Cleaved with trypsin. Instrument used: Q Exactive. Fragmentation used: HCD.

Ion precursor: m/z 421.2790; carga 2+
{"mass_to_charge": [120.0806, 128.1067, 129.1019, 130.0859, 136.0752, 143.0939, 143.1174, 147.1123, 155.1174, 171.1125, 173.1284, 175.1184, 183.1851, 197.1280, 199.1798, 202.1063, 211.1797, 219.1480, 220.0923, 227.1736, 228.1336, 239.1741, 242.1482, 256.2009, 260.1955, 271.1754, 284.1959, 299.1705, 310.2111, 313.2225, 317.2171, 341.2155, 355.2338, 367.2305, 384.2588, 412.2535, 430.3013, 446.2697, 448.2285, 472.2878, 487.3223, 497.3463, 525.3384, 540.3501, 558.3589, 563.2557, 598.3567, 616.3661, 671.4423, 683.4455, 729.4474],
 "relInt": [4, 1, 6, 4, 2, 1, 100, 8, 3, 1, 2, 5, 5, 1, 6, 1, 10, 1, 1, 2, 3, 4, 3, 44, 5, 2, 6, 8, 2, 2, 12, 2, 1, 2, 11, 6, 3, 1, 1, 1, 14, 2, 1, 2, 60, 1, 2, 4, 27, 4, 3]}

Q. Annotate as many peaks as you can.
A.
147.1123,y1 +K
260.1955,y2 +L
317.2171,y3 +G
430.3013,y4 +L
487.3223,y5 +G
558.3589,y6 +A
671.4423,y7 +L
171.1125,b1 +[Carbamidomethyl]-L
284.1959,b2 +L
355.2338,b3 +A
412.2535,b4 +G
525.3384,b5 +L
129.1019,y1-H2O
130.0859,y1-NH3
143.1174,a1
256.2009,a2
384.2588,a4
497.3463,a5
228.1336,internal GLG
242.1482,internal LAG
299.1705,internal AGLG
341.2155,internal GLGL

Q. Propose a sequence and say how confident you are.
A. [Carbamidomethyl]-LLAGLGLK
Confidence in the match: 0.85